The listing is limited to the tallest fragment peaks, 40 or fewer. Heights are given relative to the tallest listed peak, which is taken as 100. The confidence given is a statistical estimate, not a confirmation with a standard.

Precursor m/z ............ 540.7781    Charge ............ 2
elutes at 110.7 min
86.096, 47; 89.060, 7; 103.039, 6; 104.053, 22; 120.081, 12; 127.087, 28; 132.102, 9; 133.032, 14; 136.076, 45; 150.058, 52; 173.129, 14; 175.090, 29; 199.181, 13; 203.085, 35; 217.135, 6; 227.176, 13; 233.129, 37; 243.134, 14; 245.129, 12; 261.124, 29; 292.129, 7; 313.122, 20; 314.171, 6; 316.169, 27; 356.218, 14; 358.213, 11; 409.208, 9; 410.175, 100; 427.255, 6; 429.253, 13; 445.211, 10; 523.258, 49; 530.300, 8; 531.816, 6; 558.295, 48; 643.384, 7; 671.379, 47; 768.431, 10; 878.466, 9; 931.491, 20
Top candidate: AMLLEIPYM (prob. 0.99)
PTMs: none
Calculated monoisotopic mass: 1079.5395 Da
Precursor error: +2.0 ppm
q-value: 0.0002
Observed mass: 1079.542 Da
Order not shown by the fragments: A1-M2
Ion assignments:
| m/z | ion |
|---|---|
| 86.096 | L/I immonium |
| 104.053 | M immonium |
| 136.076 | Y immonium |
| 150.058 | y1 |
| 175.090 | a2 |
| 199.181 | int LL-CO |
| 203.085 | b2 |
| 217.135 | int ML-CO |
| 227.176 | int LL |
| 233.129 | int PY-CO |
| 243.134 | int LE |
| 245.129 | int ML |
| 261.124 | int PY |
| 313.122 | y2 |
| 316.169 | b3 |
| 356.218 | int LLE |
| 358.213 | int MLL |
| 410.175 | y3 |
| 429.253 | b4 |
| 523.258 | y4 |
| 530.300 | a5 |
| 558.295 | b5 |
| 643.384 | a6 |
| 671.379 | b6 |
| 768.431 | b7 |
| 878.466 | y7 |
| 931.491 | b8 |

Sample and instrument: The origin of the sample is Homo sapiens. Conditions of this sample: run type: fraction series; strain: SK-N-MC expressing HLA-A*02:01; material: cells; health: Ewing sarcoma; treatment: interferon gamma; dose: 100 IU/mL; time: 24 h; extract: HLA class I peptides (bb7.2 immunoprecipitation); fraction: 3. There was no protease digestion in this experiment. Instrument and fragmentation method: Orbitrap Fusion, HCD.